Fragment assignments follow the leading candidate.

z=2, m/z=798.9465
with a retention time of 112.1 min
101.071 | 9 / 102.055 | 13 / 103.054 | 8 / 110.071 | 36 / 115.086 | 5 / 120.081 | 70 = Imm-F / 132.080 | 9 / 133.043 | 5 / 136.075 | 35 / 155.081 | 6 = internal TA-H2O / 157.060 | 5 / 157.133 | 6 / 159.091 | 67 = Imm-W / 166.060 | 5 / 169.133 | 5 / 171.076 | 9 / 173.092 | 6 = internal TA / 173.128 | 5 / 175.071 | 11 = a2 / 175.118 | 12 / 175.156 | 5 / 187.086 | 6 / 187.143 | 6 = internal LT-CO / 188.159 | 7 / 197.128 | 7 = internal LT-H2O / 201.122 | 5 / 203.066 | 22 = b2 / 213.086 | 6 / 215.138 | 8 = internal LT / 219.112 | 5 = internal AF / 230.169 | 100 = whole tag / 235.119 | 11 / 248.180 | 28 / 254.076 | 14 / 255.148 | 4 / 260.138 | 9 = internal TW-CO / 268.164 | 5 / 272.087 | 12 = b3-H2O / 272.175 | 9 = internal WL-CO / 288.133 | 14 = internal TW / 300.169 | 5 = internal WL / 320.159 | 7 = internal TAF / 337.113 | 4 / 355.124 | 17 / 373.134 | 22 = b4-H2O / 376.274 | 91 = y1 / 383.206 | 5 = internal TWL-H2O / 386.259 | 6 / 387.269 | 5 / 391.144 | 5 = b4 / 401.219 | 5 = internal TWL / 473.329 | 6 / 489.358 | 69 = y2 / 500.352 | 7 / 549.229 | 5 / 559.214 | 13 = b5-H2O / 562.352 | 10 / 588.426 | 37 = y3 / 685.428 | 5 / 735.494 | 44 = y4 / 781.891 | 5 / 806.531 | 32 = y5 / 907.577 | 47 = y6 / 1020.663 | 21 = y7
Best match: DSSTWLTAFVLK(+229.16)
P(correct): 99%
Mods: a TMT 6/10/11-plex tag on K12; Formula: C72[13C]4H118N15[15N]O21; Calculated monoisotopic mass: 1595.8762 Da; Order not shown by the fragments: D1-S2, S3-T4

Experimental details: The sample was sourced from Bos taurus. Sample details: material: serum. For digestion, trypsin was used. Spectra were acquired on Q Exactive.